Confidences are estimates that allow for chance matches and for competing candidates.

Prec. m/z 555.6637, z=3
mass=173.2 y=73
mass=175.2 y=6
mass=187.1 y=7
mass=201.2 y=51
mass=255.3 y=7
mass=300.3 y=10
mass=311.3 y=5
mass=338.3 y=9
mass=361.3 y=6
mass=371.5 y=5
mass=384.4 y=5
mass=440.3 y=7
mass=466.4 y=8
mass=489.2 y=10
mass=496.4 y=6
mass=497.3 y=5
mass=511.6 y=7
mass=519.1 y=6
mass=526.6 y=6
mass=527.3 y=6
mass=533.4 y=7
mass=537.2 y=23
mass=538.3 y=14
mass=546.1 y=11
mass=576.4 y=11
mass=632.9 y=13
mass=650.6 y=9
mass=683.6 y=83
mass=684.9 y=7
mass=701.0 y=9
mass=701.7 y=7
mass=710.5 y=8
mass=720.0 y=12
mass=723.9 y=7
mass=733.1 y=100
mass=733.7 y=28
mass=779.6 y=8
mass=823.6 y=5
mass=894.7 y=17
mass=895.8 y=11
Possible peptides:
1. SLVTLDGGK[+57.0215]LIHVQK (20%)
2. SLVTLDGGKLIH[+57.0215]VQK (10%)
3. SLVTLD[+57.0215]GGKLIHVQK (5%)
The peaks do not settle the modification site.
Peak annotations (first sequence):
  173.2 a2
  201.2 b2
  300.3 b3
  489.2 y13(3+)
  496.4 b5-18
  519.1 y9(2+)
  576.4 y10(2+)
  632.9 y11(2+)
  683.6 y12(2+)
  723.9 y13-18(2+)
  733.1 y13(2+)

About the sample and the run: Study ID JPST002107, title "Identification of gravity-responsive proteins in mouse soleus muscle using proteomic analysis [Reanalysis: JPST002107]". The sample is from Mus musculus. Proteomic study of mouse soleus muscle under altered gravity (spaceflight, hypergravity and hindlimb unloading) to find gravity-responsive proteins linked to muscle and bone loss. Muscles from male C57BL/6J mice were analysed against matched controls, and soluble and insoluble protein fractions appear to have been measured separately. The sample: strain: C57BL/6J; material: soleus muscle; treatment: spaceflight. The digesting enzyme was trypsin. Data were collected on LTQ Orbitrap Elite. Fragment m/z values are accurate only to about 0.5.